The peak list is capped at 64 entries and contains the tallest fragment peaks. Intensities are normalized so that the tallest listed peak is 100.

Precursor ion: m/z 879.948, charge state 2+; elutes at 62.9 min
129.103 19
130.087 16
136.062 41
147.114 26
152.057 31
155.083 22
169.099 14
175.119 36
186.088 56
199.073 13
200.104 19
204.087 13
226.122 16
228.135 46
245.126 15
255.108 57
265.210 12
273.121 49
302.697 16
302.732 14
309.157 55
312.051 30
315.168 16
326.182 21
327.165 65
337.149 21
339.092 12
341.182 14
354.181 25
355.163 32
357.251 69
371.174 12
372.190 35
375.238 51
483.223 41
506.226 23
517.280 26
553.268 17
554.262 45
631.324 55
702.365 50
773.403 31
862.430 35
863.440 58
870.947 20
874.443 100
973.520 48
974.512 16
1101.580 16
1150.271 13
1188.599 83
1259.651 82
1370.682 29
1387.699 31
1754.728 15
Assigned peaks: 874.443: y8; 1188.599: y11; 1259.651: y12; 357.251: y3; 255.108: b3-H2O; 186.088: b2; 631.324: y5; 702.365: y6; 273.121: b3; 973.520: y9; 228.135: internal-VQ; 554.262: b6-NH3; 483.223: b5-NH3; 372.190: b4; 355.163: b4-NH3; 1387.699: y13; 773.403: y7; 1370.682: y13-NH3; 517.280: y4; 147.114: y1; 354.181: b4-H2O; 870.947: precursor-H2O^2; 129.103: y1-H2O; 200.104: internal-QA; 553.268: b6-H2O; 130.087: y1-NH3; 315.168: internal-SVQ; 1101.580: y10; 245.126: a3; 371.174: internal-C(+57.02)PL
Proposed sequence: QGSVQASQVTAANC(+57.02)PLK - 99%
Explained intensity: 64%
Bonds covered: 14 of 16
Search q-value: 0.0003
Organism: Caenorhabditis elegans
Precursor neutral mass: 1757.881 Da

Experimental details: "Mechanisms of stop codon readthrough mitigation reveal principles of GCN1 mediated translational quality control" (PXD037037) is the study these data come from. Species listed for the study: Caenorhabditis elegans and Homo sapiens. The digest was prepared with trypsin. Instrument: Q Exactive HF (fragmentation by HCD).